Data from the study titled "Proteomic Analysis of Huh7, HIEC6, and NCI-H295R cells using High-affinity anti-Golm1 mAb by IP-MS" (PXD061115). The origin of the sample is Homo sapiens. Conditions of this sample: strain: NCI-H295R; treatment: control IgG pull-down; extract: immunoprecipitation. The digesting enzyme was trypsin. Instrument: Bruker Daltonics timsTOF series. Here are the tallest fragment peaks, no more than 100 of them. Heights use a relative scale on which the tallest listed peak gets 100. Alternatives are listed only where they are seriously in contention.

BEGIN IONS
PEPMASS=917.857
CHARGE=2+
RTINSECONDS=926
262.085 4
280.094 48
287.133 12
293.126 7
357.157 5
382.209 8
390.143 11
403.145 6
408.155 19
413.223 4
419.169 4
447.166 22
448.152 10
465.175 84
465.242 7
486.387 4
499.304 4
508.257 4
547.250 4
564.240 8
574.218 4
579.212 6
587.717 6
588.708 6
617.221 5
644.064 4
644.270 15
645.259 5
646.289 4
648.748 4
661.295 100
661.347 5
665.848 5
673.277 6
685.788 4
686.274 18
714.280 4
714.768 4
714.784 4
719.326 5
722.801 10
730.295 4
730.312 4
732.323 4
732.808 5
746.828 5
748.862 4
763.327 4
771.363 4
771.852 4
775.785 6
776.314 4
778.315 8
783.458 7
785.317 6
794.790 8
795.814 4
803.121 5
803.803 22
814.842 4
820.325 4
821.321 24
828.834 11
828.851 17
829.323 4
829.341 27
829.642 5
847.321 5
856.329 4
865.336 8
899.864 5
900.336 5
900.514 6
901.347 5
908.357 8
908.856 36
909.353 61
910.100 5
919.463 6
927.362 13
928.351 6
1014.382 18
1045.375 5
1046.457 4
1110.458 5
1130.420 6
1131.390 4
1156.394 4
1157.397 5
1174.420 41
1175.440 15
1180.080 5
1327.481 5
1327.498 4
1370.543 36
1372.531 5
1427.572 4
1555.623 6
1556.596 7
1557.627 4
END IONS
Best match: DIGC(+57.02)DQHTSC(+57.02)PVGQTC(+57.02) (very strong)
Modified residues: carbamidomethylation on C4, carbamidomethylation on C10 and carbamidomethylation on C16
Cleavages seen: 9 of 15
Termini: one end was not made by the enzyme
Residues whose order the peaks leave open: D1-I2, G3-T8
Fragment ions: [(280.094, "y2"), (408.155, "y3"), (465.175, "y4"), (564.240, "y5"), (661.295, "y6"), (821.321, "y7"), (908.357, "y8"), (803.803, "y14^2"), (927.362, "b8"), (1014.382, "b9"), (1174.420, "b10"), (587.717, "b10^2"), (1370.543, "b12"), (685.788, "b12^2"), (1427.572, "b13"), (714.280, "b13^2"), (1555.623, "b14"), (778.315, "b14^2"), (828.834, "b15^2"), (262.085, "y2-H2O"), (390.143, "y3-H2O"), (447.166, "y4-H2O"), (448.152, "y4-NH3"), (644.270, "y6-NH3"), (1372.531, "y12-NH3"), (686.274, "y12-H2O^2"), (794.790, "y14-H2O^2"), (1156.394, "b10-H2O"), (1157.397, "b10-NH3"), (579.212, "b10-NH3^2"), (820.325, "b15-NH3^2"), (908.856, "p-H2O^2"), (909.353, "p-NH3^2"), (287.133, "internal GQT"), (357.157, "internal C(+57.02)PV"), (382.209, "internal PVGQ"), (714.784, "b13^2+i")]